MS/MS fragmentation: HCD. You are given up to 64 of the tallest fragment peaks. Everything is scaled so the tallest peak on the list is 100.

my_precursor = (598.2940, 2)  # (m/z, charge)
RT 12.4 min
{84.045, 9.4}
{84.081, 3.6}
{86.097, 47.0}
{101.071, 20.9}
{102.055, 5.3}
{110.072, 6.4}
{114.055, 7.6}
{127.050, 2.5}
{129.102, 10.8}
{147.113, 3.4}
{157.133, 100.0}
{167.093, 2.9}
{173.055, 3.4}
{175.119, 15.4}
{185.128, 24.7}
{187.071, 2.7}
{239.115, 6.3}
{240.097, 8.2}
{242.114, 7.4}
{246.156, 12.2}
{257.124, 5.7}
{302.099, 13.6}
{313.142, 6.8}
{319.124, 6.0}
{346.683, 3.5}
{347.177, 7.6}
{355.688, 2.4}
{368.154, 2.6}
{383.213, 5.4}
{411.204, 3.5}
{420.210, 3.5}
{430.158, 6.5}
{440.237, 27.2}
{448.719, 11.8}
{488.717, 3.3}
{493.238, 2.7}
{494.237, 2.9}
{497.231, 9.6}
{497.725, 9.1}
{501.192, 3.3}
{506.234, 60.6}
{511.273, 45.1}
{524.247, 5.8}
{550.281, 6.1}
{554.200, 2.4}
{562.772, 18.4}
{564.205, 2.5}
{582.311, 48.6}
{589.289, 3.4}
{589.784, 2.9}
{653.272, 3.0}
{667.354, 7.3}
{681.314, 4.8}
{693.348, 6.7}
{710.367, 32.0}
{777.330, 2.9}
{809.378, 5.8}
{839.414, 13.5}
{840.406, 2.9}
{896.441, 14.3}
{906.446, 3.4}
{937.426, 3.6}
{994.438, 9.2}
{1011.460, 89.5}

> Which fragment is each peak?
  175.119 y1+
  246.156 y2+
  383.213 y3+
  440.237 y4+
  511.273 y5+
  582.311 y6+
  710.367 y7+
  355.688 y7++
  839.414 y8+
  420.210 y8++
  896.441 y9+
  448.719 y9++
  1011.460 y10+
  506.234 y10++
  562.772 y11++
  185.128 b2+
  693.348 y7-NH3+
  347.177 y7-NH3++
  411.204 y8-H2O++
  994.438 y10-NH3+
  497.231 y10-H2O++
  497.725 y10-NH3++
  157.133 a2+
  589.289 p-H2O++
  589.784 p-NH3++
  173.055 int(N[Deamidated]G)
  187.071 int(GE)
  302.099 int(N[Deamidated]GE)
  430.158 int(N[Deamidated]GEQ)
  84.045 E-H2O immonium
  86.097 L/I immonium
  101.071 Q immonium
  102.055 E immonium
  110.072 H immonium

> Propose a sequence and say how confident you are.
ALN[Deamidated]GEQAAGHAR [99%]

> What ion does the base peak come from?
The identity of the m/z 157.133 peak is a2+: the first 2 residues (AL), charge 1+, minus CO.

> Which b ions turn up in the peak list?
b2.

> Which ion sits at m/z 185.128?
m/z 185.128 is labelled b2+, which refers to the first 2 residues (AL), charge 1+.

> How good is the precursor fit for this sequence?
Theory gives m/z 598.2944; the error is then -0.6 ppm.